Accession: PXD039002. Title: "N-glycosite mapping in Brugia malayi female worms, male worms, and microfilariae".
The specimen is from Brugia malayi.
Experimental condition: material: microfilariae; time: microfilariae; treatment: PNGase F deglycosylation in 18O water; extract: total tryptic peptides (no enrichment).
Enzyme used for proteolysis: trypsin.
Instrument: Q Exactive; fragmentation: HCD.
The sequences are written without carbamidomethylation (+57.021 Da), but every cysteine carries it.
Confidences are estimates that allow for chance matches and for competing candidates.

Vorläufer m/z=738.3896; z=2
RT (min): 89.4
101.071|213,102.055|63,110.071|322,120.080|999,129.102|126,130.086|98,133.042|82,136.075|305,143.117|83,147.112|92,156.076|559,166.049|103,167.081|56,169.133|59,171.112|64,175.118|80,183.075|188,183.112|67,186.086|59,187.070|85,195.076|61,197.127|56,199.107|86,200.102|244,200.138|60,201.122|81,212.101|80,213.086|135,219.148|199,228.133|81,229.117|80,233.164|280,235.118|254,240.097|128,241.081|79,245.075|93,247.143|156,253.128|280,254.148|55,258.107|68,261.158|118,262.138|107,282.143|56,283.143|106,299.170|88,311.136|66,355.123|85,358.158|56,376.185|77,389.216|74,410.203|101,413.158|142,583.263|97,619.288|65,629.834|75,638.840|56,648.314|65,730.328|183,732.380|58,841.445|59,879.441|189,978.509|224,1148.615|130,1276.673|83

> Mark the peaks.
imm. Q 101.07
imm. E 102.06
imm. F 120.08
y1-H2O 129.10
y1-NH3 130.09
y1 147.11
b2-NH3 183.08
b2 200.10
y2 262.14
int. QGI 299.17
b3-NH3 311.14
int. LDE 358.16
int. FLD 376.19
y5 619.29
y11-H2O++ 629.83
y11++ 638.84
y6 732.38
y7 879.44
y8 978.51
y10 1148.62
y11 1276.67

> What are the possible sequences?
AQQGIVFLDEIDK
Certainty: firm

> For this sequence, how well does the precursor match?
theoretical_mz=738.3907; error=-1.4 ppm.

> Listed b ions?
b2.

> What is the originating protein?
ATP-dependent Clp protease, ATP-binding subunit, putative (Bm4855, A0A0J9XLH7), residues 319 to 331.

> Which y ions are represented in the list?
y1, y2, y5, y6, y7, y8, y10 and y11.